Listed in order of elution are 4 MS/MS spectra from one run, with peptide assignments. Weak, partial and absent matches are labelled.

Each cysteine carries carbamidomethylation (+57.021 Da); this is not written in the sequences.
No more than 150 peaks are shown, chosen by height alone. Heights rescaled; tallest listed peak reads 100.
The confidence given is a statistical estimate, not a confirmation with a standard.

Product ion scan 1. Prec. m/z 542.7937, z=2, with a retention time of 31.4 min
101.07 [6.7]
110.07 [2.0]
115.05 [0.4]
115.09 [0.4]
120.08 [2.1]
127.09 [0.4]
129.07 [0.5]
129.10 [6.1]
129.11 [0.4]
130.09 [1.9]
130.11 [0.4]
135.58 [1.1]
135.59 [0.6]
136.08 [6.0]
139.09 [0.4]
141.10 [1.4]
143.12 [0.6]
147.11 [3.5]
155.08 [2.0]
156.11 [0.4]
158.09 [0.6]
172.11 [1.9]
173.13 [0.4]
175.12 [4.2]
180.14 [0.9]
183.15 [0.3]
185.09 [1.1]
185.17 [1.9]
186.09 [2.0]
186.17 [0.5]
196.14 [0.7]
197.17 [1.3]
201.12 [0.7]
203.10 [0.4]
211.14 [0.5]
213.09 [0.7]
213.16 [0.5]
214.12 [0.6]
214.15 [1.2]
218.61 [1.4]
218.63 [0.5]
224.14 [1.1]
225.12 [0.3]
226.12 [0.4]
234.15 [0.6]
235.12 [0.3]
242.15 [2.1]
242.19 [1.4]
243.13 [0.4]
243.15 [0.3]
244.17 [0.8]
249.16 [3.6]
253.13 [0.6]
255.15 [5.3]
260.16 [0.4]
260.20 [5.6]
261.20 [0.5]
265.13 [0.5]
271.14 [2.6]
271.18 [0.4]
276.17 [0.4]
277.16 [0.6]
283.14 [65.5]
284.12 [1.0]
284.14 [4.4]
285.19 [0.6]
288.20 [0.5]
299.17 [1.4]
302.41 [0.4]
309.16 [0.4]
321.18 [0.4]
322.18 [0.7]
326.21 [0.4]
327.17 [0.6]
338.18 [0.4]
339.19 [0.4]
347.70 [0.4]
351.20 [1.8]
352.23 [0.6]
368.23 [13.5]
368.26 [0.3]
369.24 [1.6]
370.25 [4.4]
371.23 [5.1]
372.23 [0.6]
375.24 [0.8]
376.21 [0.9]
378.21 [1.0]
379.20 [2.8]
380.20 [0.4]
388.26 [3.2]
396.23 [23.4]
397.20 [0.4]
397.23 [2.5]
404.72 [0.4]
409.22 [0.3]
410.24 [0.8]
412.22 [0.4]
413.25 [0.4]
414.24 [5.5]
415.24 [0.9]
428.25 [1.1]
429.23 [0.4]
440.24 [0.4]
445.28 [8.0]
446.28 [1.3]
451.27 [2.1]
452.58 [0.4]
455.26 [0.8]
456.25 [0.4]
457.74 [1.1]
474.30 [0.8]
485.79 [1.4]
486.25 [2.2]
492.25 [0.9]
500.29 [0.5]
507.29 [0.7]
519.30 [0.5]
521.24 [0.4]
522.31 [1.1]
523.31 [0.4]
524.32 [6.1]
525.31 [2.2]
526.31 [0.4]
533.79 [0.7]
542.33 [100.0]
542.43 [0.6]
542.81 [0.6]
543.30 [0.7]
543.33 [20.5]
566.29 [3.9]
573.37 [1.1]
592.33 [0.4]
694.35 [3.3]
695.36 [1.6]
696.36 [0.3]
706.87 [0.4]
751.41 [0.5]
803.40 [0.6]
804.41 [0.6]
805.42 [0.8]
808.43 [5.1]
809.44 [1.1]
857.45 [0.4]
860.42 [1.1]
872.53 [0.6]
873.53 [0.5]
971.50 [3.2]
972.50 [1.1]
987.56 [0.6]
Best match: IYK(gg)DYIR
Estimated confidence: strong
Theoretical neutral mass: 1083.5713 Da
Cleavages seen: 6 of 6
From protein: Bone morphogenetic protein 7 (BMP7, P18075)
Position in protein: 176-182
Fragment matches: Y immonium 136.08 | y5 808.43 | y1 175.12 | y4 566.29 | a2 249.16 | y6 971.50 | y6^2 486.25 | y3 451.27 | y5 iso1 809.44 | y6 iso1 972.50 | precursor-H2O^2 533.79 | b2 277.16 | y1-NH3 158.09 | y2 288.20 | b3 519.30 | y5^2 404.72 | y2-NH3 271.18

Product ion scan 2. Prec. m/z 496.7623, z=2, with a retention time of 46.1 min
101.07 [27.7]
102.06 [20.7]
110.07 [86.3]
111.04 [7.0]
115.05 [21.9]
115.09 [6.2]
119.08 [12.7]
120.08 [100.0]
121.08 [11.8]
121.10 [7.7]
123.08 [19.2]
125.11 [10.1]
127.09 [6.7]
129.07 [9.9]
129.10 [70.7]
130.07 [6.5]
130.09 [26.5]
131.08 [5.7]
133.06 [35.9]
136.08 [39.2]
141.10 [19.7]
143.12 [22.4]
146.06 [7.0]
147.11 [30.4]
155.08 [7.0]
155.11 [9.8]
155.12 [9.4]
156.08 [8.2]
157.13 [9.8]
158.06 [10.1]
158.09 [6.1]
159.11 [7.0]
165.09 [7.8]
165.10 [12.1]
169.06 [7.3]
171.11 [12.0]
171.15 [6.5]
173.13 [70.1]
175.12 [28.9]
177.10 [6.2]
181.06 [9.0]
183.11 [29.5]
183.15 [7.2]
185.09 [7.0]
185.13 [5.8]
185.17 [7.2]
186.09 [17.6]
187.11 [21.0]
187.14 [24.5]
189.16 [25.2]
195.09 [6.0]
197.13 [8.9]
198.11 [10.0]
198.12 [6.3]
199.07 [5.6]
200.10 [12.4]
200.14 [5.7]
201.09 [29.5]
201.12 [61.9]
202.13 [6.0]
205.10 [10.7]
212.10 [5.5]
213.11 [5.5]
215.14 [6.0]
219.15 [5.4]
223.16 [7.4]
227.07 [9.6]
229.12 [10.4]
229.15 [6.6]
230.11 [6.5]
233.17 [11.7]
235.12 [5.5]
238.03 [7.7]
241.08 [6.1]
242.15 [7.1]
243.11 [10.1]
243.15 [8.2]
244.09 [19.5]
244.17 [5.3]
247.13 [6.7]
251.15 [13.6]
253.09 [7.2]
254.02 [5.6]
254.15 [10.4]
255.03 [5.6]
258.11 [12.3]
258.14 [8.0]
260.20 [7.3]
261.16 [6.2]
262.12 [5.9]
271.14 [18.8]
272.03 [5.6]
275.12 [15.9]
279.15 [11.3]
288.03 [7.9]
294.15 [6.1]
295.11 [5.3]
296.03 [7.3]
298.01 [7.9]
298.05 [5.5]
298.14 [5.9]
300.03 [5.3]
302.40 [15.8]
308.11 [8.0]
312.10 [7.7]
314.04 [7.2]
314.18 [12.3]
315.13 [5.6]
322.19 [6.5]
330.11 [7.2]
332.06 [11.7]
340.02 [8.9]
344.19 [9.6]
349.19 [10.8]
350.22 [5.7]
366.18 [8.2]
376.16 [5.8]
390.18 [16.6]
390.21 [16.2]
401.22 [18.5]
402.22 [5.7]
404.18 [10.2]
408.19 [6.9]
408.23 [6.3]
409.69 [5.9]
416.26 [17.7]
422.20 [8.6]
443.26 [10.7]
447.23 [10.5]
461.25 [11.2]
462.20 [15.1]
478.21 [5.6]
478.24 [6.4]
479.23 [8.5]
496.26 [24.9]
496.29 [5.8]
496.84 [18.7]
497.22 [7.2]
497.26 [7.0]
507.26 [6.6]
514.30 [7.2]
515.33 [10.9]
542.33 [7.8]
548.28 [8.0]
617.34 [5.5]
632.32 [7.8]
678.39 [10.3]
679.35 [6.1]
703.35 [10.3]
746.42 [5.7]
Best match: unassigned

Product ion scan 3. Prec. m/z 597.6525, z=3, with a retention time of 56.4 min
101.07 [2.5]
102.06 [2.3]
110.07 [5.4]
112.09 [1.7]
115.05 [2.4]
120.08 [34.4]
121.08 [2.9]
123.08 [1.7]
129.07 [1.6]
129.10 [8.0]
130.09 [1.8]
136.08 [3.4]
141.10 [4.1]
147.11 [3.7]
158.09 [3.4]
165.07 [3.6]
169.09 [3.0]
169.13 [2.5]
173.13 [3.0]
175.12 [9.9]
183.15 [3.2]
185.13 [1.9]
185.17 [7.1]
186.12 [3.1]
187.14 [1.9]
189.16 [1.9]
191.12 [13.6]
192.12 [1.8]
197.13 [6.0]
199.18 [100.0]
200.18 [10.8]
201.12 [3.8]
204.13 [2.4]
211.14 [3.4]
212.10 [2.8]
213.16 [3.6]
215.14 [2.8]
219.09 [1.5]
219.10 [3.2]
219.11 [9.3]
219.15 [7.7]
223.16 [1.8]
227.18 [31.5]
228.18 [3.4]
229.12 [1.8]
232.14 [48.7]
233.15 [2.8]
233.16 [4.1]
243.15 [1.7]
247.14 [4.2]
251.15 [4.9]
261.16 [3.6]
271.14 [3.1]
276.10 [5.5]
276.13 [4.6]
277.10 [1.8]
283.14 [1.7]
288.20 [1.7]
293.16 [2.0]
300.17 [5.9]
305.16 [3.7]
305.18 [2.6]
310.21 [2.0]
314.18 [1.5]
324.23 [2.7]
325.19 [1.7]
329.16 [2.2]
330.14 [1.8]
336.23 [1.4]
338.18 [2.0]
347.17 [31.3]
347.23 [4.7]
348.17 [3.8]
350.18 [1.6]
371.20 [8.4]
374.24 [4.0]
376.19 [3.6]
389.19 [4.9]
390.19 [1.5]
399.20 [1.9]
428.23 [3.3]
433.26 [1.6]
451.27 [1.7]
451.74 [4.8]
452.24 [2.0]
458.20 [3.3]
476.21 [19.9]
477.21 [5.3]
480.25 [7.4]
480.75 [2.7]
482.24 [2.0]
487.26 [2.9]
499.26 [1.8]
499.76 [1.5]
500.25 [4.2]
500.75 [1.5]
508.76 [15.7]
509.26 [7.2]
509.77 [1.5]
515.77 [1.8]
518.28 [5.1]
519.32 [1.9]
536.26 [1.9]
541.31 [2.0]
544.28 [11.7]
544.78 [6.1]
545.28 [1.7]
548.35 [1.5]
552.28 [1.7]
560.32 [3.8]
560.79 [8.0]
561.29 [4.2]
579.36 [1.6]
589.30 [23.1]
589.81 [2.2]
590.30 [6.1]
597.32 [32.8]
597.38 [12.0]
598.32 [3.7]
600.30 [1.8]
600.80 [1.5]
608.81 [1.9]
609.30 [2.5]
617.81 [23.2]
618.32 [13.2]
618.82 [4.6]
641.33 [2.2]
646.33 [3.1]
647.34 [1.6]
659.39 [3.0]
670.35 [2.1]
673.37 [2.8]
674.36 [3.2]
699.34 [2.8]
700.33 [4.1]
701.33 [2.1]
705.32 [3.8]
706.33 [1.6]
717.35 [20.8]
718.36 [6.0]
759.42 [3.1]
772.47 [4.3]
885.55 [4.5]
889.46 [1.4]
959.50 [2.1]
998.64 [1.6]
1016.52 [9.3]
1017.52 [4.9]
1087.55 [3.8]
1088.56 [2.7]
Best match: not identified

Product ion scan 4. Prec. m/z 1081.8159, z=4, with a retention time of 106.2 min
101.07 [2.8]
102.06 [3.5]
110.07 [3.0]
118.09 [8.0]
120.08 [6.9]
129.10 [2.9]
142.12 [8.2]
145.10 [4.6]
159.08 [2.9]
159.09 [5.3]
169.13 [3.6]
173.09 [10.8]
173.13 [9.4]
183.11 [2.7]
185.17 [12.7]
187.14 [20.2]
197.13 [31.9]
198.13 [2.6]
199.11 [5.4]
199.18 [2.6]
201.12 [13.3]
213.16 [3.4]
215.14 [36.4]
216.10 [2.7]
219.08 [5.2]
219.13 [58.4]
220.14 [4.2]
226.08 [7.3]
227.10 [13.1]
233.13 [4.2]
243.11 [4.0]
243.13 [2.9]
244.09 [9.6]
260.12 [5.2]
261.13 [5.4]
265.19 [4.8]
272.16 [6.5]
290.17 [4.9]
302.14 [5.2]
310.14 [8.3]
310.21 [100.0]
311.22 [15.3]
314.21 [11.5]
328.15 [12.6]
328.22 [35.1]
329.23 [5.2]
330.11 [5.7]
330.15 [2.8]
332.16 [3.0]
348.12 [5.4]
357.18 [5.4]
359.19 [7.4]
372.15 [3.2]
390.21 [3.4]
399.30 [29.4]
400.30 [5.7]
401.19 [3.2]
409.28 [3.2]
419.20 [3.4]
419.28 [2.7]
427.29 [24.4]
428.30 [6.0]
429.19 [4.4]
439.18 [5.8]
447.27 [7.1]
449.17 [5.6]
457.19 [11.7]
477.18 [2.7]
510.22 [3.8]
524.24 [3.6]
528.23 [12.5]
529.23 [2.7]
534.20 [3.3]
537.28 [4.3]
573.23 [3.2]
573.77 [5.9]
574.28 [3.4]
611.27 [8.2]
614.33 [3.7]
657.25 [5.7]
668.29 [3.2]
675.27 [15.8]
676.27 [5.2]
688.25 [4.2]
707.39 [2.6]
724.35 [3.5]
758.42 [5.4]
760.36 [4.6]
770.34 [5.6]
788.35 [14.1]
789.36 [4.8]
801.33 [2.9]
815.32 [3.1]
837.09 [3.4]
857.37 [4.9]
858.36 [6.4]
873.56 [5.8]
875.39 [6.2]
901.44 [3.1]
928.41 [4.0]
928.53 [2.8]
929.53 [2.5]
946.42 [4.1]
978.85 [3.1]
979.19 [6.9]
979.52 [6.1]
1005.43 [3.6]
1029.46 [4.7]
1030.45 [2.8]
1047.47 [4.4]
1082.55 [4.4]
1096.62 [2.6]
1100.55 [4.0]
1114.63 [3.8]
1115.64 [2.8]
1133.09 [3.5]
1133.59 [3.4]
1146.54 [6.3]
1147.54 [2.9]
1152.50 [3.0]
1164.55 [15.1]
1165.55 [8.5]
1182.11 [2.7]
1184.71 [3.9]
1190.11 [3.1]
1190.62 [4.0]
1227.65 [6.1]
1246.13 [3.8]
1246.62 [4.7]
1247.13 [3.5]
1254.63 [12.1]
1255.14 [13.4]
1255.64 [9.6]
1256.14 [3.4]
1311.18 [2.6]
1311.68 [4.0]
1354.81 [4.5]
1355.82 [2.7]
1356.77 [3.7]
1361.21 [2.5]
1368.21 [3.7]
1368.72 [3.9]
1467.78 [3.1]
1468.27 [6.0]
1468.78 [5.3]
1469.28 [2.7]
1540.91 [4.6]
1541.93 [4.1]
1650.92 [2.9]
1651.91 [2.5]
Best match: ITLVPVLHPVDGLSVK(gg)FFGLDSNQNEILPETEAM(ox)LSATV
Estimated confidence: strong
Theoretical neutral mass: 4323.2348 Da
Cleavages seen: 12 of 38
From protein: Cytochrome P450 26B1 (CYP26B1, Q9NR63)
Position in protein: 474-512
Fragment matches: b3-H2O 310.21 | y2 219.13 | b2 215.14 | b3 328.22 | b2-H2O 197.13 | a4 399.30 | b4 427.29 | a2 187.14 | int. PETEAM(ox) 675.27 | b3-H2O iso1 311.22 | y11 1164.55 | y2-H2O 201.12 | int. PE 227.10 | int. LV-CO 185.17 | int. PET 328.15 | int. PETEA 528.23 | int. PETE 457.19 | int. TLV 314.21 | int. AT 173.09 | int. NE 244.09 | y11 iso1 1165.55 | int. PET-H2O 310.14 | y1 118.09 | y4-H2O 359.19 | int. NE-H2O 226.08 | int. PVLH 447.27 | F immonium 120.08 | b26^3 iso1 979.19 | y3-H2O 272.16 | y11-H2O 1146.54 | b26^3 iso2 979.52 | b26^2 iso1 1468.27 | b4 iso1 428.30 | b8 873.56 | int. EAM(ox)-H2O 330.11 | a4 iso1 400.30 | int. TEAM(ox) 449.17 | int. EAM(ox) 348.12 | int. PE-CO 199.11 | int. NEI 357.18 | int. M(ox)L 261.13 | b26^2 iso2 1468.78 | int. SAT 260.12 | int. TEA 302.14 | int. PETEAM(ox) iso1 676.27 | b3 iso1 329.23 | int. AM(ox) 219.08 | y3 290.17 | b15 1540.91 | int. AT-CO 145.10 | b13 1354.81 | int. K(gg)FF 537.28 | y2 iso1 220.14 | int. M(ox)L-CO 233.13 | b15 iso1 1541.93 | y11-CH4SO 1100.55 | int. NQ 243.11 | b11 1184.71 | E immonium 102.06 | int. LV 213.16 | int. K(gg)F 390.21 | int. AM(ox)LS 419.20 | int. QNE 372.15 | b4-H2O 409.28 | b26^2 1467.78 | b26^3 978.85 | H immonium 110.07 | int. AM(ox)L 332.16 | y11-H2O iso1 1147.54 | int. EI 243.13 | int. SA 159.08 | Q immonium 101.07 | b13 iso1 1355.82 | b26^2 iso3 1469.28 | int. PETEA iso1 529.23 | int. NE-CO 216.10 | b2-H2O iso1 198.13

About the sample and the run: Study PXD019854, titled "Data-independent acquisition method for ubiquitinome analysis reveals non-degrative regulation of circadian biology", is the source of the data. The specimen is from Homo sapiens. The sample: strain: U2OS; material: cells; treatment: MG132 (proteasome inhibitor); dose: 10 µM; time: 4 h; medium: DMEM with 10% fetal bovine serum; extract: diGly (K-ε-GG) antibody enrichment; fraction: pool P1. Digestion enzyme: trypsin. The instrument in this experiment was Q Exactive; ions were fragmented by HCD.